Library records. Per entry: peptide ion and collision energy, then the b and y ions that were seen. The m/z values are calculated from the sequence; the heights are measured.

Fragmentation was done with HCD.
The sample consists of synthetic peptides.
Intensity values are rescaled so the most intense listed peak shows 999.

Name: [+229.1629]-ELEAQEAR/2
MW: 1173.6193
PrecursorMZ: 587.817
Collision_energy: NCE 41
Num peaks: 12
175.119 999 y1
246.156 759 y2
359.213 180 b1
472.297 180 b2
574.294 190 y5
601.339 549 b3
672.377 290 b4
703.337 90 y6
800.435 310 b5
816.421 160 y7
929.478 240 b6
1000.515 170 b7

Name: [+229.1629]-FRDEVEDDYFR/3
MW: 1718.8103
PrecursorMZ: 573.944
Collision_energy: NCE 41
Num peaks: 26
175.119 999 y1
243.129 50 y3²⁺
267.173 110 b2²⁺
322.187 110 y2
324.687 370 b3²⁺
377.239 90 b1
389.208 290 b4²⁺
438.742 70 b5²⁺
485.251 649 y3
503.264 160 b6²⁺
533.340 20 b2
560.777 380 b7²⁺
600.278 310 y4
618.291 909 b8²⁺
648.367 40 b3
699.822 50 b9²⁺
715.305 180 y5
773.357 30 b10²⁺
777.409 40 b4
844.347 230 y6
876.478 20 b5
943.416 100 y7
1072.458 60 y8
1120.547 20 b7
1187.485 60 y9
1235.574 120 b8

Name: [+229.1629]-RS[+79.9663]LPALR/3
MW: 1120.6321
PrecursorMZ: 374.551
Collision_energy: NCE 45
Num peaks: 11
175.119 929 y1
193.639 999 b1²⁺
228.650 330 y4²⁺
277.138 140 b2²⁺
285.192 50 y5²⁺
288.203 150 y2
359.240 470 y3
382.207 20 b4²⁺
386.271 90 b1
456.293 829 y4
569.377 160 y5

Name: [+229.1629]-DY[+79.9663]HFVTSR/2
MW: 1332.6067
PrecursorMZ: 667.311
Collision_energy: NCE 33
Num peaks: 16
175.119 999 y1
262.151 130 y2
345.197 230 b1
363.199 270 y3
436.681 170 b4²⁺
462.267 110 y4
486.215 100 b5²⁺
495.216 30 y7²⁺
536.739 70 b6²⁺
580.255 30 b7²⁺
588.227 80 b2
725.286 270 b3
746.394 30 y6
872.354 110 b4
971.423 130 b5
989.424 100 y7

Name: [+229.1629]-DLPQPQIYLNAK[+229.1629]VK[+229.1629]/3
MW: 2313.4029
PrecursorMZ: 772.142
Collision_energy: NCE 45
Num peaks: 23
345.197 999 b1
376.276 210 y1
416.805 10 y3²⁺
452.323 20 y4²⁺
458.281 629 b2
475.344 130 y2
509.345 20 y5²⁺
555.334 130 b3
565.887 20 y6²⁺
647.418 20 y7²⁺
683.393 559 b4
703.960 10 y8²⁺
780.445 10 b5
816.516 20 y10²⁺
832.602 60 y3
903.639 60 y4
908.504 120 b6
1017.682 80 y5
1021.588 30 b7
1130.766 50 y6
1184.651 10 b8
1293.829 40 y7
1406.914 10 y8

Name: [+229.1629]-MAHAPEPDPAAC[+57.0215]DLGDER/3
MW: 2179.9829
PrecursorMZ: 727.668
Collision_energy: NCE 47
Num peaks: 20
175.119 290 y1
285.157 440 b3²⁺
304.162 769 y2
320.676 100 b4²⁺
361.211 529 b1
369.202 20 b5²⁺
419.188 20 y3
432.248 999 b2
433.723 30 b6²⁺
476.210 40 y4
539.763 10 b8²⁺
569.307 480 b3
589.294 210 y5
640.344 170 b4
704.321 30 y6
864.352 30 y7
866.439 10 b6
935.389 40 y8
1006.426 30 y9
1103.479 70 y10

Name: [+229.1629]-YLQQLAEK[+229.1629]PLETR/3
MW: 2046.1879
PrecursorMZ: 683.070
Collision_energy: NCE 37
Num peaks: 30
175.119 380 y1
276.167 999 y2
393.234 430 b1
405.209 50 y3
486.806 200 y6²⁺
506.318 330 b2
518.293 20 y4
551.327 50 y7²⁺
586.845 80 y8²⁺
615.346 330 y5
634.376 340 b3
643.388 70 y9²⁺
707.417 70 y10²⁺
716.932 330 b8²⁺
762.435 330 b4
765.458 30 b9²⁺
771.446 90 y11²⁺
822.000 70 b10²⁺
827.988 130 y12²⁺
875.519 110 b5
886.522 210 b11²⁺
937.045 110 b12²⁺
946.556 799 b6
972.604 70 y6
1075.599 110 b7
1101.646 60 y7
1172.684 100 y8
1285.768 40 y9
1413.826 30 y10
1541.885 10 y11

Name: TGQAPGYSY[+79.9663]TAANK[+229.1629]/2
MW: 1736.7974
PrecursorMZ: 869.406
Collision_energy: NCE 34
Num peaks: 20
159.076 20 b2
287.135 180 b3
358.172 100 b4
376.276 100 y1
455.225 10 b5
490.319 130 y2
561.356 140 y3
613.786 20 y8²⁺
632.393 120 y4
642.297 10 y9²⁺
675.310 20 b7
690.824 999 y10²⁺
726.342 150 y11²⁺
733.441 130 y5
976.470 60 y6
1005.371 10 b9
1063.502 110 y7
1226.566 20 y8
1283.587 30 y9
1380.640 90 y10

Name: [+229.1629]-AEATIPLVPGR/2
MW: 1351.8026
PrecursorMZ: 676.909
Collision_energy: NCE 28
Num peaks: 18
175.119 310 y1
232.140 20 y2
301.207 410 b1
329.193 789 y3
428.262 100 y4
430.250 470 b2
501.287 240 b3
602.335 410 b4
638.398 749 y6
715.419 999 b5
751.482 110 y7
812.472 20 b6
852.530 140 y8
923.567 180 y9
925.556 230 b7
1024.624 290 b8
1052.610 160 y10
1178.698 40 b10

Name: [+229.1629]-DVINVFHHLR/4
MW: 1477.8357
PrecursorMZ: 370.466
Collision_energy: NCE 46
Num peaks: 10
175.119 190 y1
213.135 20 y3²⁺
281.664 40 y4²⁺
288.203 90 y2
345.197 999 b1
425.262 160 y3
444.266 180 b2
557.350 10 b3
562.321 60 y4
709.389 30 y5

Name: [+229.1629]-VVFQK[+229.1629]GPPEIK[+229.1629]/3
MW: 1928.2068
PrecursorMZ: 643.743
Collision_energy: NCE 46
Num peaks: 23
329.239 999 b1
358.231 30 y4²⁺
376.276 539 y1
406.758 30 y5²⁺
428.307 659 b2
489.360 360 y2
530.850 140 b5²⁺
559.360 190 b6²⁺
575.375 350 b3
607.887 30 b7²⁺
613.897 40 y7²⁺
618.402 110 y3
677.927 20 y8²⁺
703.434 250 b4
715.455 390 y4
720.934 60 b9²⁺
751.461 40 y9²⁺
800.995 20 y10²⁺
812.508 410 y5
869.529 350 y6
1060.692 30 b5
1117.713 20 b6
1226.787 20 y7